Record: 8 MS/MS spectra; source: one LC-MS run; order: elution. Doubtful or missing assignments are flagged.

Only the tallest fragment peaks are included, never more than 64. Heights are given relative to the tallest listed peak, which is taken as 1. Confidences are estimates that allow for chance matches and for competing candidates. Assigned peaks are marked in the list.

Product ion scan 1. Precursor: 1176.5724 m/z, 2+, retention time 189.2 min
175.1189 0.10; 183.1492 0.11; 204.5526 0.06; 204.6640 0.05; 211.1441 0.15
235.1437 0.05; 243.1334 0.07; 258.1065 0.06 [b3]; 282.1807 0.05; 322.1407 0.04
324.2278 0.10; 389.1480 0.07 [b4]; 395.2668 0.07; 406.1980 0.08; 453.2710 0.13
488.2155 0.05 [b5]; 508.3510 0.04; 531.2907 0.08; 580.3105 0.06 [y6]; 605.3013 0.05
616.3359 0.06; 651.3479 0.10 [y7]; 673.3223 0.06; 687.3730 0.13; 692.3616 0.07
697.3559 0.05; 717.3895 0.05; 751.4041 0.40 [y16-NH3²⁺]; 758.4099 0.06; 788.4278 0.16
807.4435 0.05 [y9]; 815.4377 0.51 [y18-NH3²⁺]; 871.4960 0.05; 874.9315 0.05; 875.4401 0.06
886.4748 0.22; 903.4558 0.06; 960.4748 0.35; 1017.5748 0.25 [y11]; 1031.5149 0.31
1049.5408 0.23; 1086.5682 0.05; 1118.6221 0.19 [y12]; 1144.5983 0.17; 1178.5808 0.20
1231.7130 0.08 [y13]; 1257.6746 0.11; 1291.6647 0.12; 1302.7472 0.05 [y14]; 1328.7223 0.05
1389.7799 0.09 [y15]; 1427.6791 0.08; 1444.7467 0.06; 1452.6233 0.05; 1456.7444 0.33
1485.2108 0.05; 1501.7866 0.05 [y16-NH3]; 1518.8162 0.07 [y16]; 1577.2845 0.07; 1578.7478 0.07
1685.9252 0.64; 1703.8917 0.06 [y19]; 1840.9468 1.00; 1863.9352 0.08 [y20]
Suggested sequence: ADAMVC[+57.0215]GGAESAITPLGVAGFASAK with an M+1 precursor
How sure: 99%
Not ruled out: none close
Molecular formula: C100H163N27O34S2
Calculated mass: 2350.1297 Da
Bonds covered: 13 of 24

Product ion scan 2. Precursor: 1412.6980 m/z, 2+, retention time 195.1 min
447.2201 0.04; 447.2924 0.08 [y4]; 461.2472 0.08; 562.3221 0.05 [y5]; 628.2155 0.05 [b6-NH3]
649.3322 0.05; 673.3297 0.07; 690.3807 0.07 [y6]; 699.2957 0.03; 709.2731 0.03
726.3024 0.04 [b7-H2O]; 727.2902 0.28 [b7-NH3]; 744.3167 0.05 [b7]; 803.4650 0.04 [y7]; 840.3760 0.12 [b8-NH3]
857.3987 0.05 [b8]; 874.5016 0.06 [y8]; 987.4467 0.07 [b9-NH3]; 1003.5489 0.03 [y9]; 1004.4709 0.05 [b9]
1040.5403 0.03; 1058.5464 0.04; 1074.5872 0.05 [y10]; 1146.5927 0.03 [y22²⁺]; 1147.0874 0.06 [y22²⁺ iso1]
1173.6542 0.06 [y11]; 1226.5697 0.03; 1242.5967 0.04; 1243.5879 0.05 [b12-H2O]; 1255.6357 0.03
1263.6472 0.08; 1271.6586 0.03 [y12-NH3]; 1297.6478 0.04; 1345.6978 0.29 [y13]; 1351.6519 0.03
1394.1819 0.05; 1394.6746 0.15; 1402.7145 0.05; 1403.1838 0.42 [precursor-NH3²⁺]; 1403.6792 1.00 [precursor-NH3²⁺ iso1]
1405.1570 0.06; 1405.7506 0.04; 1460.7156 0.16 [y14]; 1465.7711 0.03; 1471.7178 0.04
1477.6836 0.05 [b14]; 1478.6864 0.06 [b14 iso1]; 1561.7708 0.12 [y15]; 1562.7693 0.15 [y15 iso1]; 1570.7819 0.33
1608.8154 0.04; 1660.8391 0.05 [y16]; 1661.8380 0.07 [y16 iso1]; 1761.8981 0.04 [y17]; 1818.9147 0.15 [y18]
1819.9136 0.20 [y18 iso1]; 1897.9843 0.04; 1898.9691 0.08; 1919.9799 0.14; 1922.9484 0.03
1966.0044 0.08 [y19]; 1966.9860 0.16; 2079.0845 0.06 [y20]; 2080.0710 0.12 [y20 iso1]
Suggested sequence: QTGEDNVLFGTVTN[+0.9840]GDVAEAIQDATKK with an M+2 precursor
How sure: 90%
Not ruled out: none close
Molecular formula: C119H192N32O47
Calculated mass: 2821.3618 Da
Bonds covered: 17 of 26

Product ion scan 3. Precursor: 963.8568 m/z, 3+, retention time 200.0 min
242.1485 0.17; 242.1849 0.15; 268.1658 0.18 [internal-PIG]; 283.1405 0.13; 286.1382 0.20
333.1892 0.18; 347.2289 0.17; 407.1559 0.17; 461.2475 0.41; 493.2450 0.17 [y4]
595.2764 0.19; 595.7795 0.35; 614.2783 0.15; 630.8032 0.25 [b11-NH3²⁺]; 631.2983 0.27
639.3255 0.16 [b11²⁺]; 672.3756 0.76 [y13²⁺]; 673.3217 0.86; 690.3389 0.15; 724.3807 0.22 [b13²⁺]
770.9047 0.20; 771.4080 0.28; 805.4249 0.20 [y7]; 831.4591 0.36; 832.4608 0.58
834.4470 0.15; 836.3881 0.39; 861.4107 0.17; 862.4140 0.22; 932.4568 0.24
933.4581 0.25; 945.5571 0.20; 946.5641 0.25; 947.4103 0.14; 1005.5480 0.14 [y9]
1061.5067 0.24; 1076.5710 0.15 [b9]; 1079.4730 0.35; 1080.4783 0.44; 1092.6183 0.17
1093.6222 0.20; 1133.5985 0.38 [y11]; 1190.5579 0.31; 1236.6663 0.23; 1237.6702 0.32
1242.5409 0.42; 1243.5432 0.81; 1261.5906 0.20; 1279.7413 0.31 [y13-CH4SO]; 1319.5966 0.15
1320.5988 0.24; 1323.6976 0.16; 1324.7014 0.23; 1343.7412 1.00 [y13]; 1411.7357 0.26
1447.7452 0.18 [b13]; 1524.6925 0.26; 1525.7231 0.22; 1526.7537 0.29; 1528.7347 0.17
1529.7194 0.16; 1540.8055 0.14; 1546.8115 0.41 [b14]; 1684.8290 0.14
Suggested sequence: VLNGLK[+58.0055]ETYNSLGVPIGATVQAIQAM[+15.9949]K
How sure: 35%
Not ruled out: something unlisted (65%)

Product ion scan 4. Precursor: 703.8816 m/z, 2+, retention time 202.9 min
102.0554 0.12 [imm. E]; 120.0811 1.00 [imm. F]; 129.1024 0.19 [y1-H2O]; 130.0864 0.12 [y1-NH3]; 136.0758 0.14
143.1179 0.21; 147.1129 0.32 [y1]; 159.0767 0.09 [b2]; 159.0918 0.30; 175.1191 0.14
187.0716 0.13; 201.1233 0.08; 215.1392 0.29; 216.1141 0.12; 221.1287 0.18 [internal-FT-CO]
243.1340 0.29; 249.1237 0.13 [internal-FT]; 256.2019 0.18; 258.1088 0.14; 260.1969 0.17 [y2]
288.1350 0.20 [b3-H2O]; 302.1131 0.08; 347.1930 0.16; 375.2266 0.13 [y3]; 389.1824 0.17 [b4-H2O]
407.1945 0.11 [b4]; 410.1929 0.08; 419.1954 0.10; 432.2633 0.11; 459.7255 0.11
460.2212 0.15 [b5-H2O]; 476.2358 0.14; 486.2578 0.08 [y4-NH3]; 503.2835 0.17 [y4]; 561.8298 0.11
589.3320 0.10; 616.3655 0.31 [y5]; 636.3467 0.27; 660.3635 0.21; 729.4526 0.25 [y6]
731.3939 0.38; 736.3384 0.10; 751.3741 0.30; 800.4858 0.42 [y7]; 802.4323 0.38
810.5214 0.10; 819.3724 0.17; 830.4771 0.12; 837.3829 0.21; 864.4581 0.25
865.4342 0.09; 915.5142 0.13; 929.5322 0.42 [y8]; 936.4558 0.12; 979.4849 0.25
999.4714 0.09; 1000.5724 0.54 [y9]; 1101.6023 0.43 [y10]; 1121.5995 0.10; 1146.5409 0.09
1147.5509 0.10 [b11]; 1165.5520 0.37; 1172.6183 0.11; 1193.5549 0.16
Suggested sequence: ASFTAEALLQN[+0.9840]LK
How sure: 99%
Not ruled out: none close
Molecular formula: C63H103N15O21
Calculated mass: 1405.7453 Da
Bonds covered: 11 of 12

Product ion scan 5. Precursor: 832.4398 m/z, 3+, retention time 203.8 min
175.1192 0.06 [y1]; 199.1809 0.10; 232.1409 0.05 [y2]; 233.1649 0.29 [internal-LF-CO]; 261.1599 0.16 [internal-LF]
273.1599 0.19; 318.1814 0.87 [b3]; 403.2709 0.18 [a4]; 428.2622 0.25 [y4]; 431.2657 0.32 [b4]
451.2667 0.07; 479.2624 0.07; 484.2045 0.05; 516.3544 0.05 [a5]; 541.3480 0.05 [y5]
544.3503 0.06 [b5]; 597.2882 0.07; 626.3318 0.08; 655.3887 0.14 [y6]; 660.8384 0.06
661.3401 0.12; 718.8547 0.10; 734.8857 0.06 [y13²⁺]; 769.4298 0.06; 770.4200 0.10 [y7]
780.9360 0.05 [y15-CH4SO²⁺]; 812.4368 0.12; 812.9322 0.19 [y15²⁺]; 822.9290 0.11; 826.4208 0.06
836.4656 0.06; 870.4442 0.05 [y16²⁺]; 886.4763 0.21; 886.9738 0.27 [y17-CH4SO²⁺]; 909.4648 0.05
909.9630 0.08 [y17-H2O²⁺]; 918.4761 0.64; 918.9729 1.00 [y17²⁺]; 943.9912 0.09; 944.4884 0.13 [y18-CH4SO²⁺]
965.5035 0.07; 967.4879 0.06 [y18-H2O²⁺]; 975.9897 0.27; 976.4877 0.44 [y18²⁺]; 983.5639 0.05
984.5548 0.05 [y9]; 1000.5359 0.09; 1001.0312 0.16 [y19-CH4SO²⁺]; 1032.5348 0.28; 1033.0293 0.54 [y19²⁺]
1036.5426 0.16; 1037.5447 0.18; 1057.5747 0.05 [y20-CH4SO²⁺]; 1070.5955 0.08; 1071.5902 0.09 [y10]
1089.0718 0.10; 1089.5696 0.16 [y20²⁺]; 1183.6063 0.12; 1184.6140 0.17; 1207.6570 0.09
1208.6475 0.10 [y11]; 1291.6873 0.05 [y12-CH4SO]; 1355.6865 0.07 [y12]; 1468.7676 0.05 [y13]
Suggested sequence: GLFIIDPDGVIM[+15.9949]HSTIN[+0.9840]NLPVGR
How sure: 95%
Not ruled out: none close
Molecular formula: C111H179N29O34S
Calculated mass: 2494.2890 Da
Bonds covered: 17 of 22

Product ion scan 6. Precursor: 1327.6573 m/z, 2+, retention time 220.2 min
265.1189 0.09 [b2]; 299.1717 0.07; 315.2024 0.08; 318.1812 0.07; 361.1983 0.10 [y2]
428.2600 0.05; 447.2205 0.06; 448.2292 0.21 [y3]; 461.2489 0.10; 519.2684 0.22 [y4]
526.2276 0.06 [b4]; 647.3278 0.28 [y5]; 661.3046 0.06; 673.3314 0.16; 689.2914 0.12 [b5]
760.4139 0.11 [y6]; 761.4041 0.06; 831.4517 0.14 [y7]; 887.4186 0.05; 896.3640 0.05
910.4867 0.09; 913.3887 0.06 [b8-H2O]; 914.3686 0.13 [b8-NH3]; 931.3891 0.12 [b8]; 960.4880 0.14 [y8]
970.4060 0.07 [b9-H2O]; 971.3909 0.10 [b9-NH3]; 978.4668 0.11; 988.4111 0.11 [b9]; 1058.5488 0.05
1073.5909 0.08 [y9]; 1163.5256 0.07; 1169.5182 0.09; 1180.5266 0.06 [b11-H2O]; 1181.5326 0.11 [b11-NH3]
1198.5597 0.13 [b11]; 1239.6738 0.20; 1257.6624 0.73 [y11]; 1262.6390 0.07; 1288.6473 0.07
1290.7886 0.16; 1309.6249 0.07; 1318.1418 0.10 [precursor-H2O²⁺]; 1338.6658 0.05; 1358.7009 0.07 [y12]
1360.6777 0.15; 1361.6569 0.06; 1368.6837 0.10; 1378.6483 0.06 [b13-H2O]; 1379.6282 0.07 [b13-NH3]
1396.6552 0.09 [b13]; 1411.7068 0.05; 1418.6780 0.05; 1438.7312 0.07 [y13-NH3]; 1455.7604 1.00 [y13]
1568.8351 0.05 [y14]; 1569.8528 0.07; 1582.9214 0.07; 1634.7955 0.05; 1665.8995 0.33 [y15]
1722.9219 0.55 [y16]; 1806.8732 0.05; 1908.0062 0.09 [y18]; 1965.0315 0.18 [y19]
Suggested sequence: TYFNYGGQGPLPTPSLEAIQASWR with an M+1 precursor
How sure: 99%
Not ruled out: none close
Molecular formula: C122H177N31O36
Calculated mass: 2652.2973 Da
Bonds covered: 18 of 23

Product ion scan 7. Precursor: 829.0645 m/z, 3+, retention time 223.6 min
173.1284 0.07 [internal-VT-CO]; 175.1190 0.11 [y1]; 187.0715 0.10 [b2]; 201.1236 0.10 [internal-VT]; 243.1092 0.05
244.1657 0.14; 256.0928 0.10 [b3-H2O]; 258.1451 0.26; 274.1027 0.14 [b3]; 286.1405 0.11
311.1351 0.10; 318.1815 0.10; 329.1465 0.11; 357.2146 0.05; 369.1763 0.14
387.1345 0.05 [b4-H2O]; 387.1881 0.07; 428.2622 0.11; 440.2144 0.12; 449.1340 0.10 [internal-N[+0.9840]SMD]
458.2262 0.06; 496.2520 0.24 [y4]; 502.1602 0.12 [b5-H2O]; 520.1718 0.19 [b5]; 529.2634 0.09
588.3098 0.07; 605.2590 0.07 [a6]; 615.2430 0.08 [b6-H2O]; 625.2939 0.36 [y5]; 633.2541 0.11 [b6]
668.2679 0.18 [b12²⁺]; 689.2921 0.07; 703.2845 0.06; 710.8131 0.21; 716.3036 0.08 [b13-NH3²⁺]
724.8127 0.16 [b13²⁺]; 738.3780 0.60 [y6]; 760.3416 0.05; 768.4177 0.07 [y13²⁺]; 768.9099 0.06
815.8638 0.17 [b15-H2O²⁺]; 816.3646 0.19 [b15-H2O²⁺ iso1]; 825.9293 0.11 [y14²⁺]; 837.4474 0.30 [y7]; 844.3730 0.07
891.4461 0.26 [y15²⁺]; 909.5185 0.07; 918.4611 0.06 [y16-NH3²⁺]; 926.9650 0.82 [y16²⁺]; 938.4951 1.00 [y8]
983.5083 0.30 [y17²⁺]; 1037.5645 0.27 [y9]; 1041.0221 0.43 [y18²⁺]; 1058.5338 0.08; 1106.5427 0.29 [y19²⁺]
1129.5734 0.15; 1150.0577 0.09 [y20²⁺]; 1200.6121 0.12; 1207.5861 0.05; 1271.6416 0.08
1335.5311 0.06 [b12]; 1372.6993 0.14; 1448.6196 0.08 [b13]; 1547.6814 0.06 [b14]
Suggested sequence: AN[+0.9840]SMDIAMDRDNLVTVIESAYR
How sure: 98%
Not ruled out: none close
Molecular formula: C103H169N29O38S2
Calculated mass: 2484.1625 Da
Bonds covered: 16 of 21

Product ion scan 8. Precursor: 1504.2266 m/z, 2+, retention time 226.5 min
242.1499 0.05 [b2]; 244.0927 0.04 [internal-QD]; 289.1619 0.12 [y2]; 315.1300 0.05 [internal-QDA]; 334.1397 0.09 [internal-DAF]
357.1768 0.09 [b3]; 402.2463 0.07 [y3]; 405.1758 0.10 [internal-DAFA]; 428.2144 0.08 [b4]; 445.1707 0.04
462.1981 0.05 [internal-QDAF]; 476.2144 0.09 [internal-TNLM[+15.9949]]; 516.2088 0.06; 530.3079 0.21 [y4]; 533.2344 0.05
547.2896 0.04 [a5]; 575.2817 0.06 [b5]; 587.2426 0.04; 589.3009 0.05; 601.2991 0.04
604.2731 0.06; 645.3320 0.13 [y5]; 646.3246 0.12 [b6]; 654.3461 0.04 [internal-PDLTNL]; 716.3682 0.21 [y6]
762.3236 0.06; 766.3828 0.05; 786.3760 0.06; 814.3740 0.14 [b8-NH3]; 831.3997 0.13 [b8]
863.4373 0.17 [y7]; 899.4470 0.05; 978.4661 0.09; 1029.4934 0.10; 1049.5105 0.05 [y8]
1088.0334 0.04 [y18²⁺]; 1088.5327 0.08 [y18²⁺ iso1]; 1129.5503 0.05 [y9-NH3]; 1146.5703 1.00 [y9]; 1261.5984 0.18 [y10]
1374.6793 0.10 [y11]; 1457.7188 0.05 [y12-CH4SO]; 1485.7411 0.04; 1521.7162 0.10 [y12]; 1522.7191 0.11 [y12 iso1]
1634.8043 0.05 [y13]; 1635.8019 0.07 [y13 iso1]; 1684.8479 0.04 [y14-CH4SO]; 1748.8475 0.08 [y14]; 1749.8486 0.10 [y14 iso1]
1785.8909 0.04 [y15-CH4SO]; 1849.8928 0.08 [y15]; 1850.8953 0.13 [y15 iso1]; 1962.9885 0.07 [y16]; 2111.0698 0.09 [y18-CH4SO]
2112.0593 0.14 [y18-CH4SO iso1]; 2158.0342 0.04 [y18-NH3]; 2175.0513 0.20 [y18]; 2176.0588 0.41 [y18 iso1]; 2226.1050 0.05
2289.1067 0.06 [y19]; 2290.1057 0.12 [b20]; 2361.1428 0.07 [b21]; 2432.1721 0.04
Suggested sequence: IQDAFAANPDLTNLM[+15.9949]LDPWFADQINR with an M+2 precursor
How sure: 65%
Not ruled out: IQDAFAAN[+0.9840]PDLTNLM[+15.9949]LDPWFADQINR with an M+1 precursor (20%); IQDAFAANPDLTN[+0.9840]LM[+15.9949]LDPWFADQINR with an M+1 precursor (10%)
Deamidation and a 13C precursor both add about 1 Da.

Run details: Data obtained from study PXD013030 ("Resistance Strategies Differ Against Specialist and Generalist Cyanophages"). Sample details: organism: Synechococcus; treatment: cyanophage infection. The protein sample was treated with trypsin for digestion. The measurements used Q Exactive as the mass spectrometer and HCD for fragmentation.